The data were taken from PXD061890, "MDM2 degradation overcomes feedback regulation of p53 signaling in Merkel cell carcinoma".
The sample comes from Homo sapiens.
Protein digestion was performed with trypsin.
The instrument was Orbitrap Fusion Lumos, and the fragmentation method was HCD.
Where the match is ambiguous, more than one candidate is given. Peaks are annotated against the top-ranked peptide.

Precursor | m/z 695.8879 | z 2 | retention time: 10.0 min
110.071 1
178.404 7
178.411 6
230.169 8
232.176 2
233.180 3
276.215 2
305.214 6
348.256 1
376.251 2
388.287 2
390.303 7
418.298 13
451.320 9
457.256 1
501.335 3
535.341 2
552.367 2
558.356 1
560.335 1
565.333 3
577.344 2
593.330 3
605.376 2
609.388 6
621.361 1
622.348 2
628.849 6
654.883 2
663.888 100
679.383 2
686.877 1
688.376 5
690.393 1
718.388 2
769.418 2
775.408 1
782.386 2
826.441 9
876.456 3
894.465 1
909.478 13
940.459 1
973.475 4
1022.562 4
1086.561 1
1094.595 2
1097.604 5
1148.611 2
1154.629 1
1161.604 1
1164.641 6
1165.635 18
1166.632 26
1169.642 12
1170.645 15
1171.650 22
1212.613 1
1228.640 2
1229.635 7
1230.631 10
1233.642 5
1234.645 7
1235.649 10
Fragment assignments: intact tag = 305.214, a1 = 390.303, b1 = 418.298, y1 = 451.320, b2-CH4SO = 501.335, y2-NH3 = 535.341, y2 = 552.367, b3-CH4SO = 558.356, b2 = 565.333, y3 = 609.388, parent-CH4SO²⁺ = 663.888, parent-H2O²⁺ = 686.877, b4-CH4SO = 718.388, y4 = 769.418, b5-CH4SO = 775.408, b4 = 782.386, y5 = 826.441, b6-CH4SO = 876.456, y6-CH4SO = 909.478, b6 = 940.459, y6 = 973.475
Assignment: [+304.2071]-LM[+15.9949]GC[+57.0215]GTK[+304.2071] 99%
Modified residues: a TMTpro tag on the N-terminus, oxidation on M2, carbamidomethylation on C4 and a TMTpro tag on K7; Molecular formula: C46[13C]14H105N11[15N]4O17S2; Calculated mass: 1389.7605 Da; Bonds covered: 6 of 6; Precursor neutral mass: 1389.761 Da; Peptide ends: one end was not made by the enzyme; Residues the ladder does not order: none